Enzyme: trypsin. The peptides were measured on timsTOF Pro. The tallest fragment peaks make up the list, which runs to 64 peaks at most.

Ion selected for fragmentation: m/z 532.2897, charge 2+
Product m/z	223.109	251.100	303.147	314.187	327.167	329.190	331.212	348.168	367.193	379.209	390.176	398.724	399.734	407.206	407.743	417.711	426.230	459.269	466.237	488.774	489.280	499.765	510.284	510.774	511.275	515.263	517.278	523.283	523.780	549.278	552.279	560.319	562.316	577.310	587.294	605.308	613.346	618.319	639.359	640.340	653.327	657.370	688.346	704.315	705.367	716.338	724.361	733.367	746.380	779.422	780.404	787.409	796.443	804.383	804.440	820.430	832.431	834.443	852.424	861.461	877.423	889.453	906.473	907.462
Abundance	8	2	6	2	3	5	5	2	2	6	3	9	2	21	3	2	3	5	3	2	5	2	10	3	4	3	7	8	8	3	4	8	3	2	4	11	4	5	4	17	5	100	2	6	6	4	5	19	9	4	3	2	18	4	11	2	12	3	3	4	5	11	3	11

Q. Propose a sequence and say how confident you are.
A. SYRPTQVGR, firm

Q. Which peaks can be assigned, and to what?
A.
m/z 657.370: y6
m/z 407.206: b3
m/z 733.367: b6
m/z 796.443: y7-NH3
m/z 640.340: y6-NH3
m/z 832.431: b7
m/z 889.453: b8
m/z 605.308: b5
m/z 804.440: a7
m/z 398.724: y7-NH3²⁺
m/z 523.780: precursor-NH3²⁺
m/z 560.319: y5
m/z 523.283: precursor-H2O²⁺
m/z 223.109: a2
m/z 705.367: a6
m/z 379.209: a3
m/z 329.190: y6²⁺
m/z 331.212: y3
m/z 459.269: y4
m/z 639.359: y6-H2O
m/z 587.294: b5-H2O
m/z 861.461: a8
m/z 716.338: b6-NH3
m/z 390.176: b3-NH3
m/z 327.167: internal PTQ
m/z 251.100: b2
m/z 577.310: a5
m/z 367.193: b6²⁺
m/z 488.774: y8²⁺
m/z 314.187: y3-NH3

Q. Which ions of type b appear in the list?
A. b2, b3, b5, b6, b7 and b8.

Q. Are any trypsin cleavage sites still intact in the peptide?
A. Missed sites: 0.

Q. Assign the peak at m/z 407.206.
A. Peak m/z 407.206 -> b3: the first 3 residues (SYR), charge 1+.

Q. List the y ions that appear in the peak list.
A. y3, y4, y5, y6 and y8.